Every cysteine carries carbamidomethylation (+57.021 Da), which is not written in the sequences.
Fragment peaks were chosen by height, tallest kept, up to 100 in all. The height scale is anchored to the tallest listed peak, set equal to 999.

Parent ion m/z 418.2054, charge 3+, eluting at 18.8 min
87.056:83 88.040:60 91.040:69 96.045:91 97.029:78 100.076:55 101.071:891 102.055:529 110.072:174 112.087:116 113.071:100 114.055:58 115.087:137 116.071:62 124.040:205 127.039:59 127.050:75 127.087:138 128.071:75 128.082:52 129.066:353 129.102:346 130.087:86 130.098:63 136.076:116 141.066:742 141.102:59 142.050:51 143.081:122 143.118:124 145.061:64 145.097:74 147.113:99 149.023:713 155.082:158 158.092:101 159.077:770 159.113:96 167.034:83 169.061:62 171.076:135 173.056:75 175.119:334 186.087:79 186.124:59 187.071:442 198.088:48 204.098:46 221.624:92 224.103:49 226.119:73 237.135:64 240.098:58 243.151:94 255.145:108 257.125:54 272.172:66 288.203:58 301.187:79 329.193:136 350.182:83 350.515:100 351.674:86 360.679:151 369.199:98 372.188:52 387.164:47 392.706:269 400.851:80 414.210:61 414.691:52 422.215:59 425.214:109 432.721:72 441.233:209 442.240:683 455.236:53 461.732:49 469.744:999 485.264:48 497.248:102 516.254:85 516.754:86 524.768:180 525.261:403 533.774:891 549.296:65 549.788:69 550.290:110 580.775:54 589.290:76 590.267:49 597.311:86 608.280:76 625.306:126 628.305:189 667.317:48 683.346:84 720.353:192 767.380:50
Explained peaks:
175.119 y1
272.172 y2
329.193 y3
442.240 y4
221.624 y4(2+)
628.305 y6
392.706 y7(2+)
441.233 y8(2+)
469.744 y9(2+)
533.774 y10(2+)
187.071 b2
625.306 b6
158.092 y1-NH3
255.145 y2-NH3
425.214 y4-NH3
767.380 y7-NH3
432.721 y8-NH3(2+)
524.768 y10-H2O(2+)
525.261 y10-NH3(2+)
589.290 y11-H2O(2+)
169.061 b2-H2O
608.280 b6-NH3
159.077 a2
597.311 a6
127.087 internal-GP-CO
143.081 internal-P(+15.99)G-CO
155.082 internal-GP
171.076 internal-P(+15.99)G
186.087 internal-QG
101.071 Q immonium
102.055 E immonium
112.087 R-NH3 immonium
Peptide call: GEQGPRGEP(+15.99)GPR (very likely)
Chemical formula: C50H81N19O19 | Precursor error: -1.0 ppm | Matched intensity: 55% | From protein: Collagen alpha-1(VIII) chain (COL8A1, P27658) | Position in protein: 118-129 | Observed mass: 1251.594 Da

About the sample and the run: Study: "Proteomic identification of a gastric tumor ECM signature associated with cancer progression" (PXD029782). Sample from Homo sapiens. The sample: material: normal distant gastric mucosa ECM (decellularized); clinical group: gastric adenocarcinoma patient. The proteins underwent trypsin digestion. The measurements used Q Exactive as the mass spectrometer and HCD for fragmentation.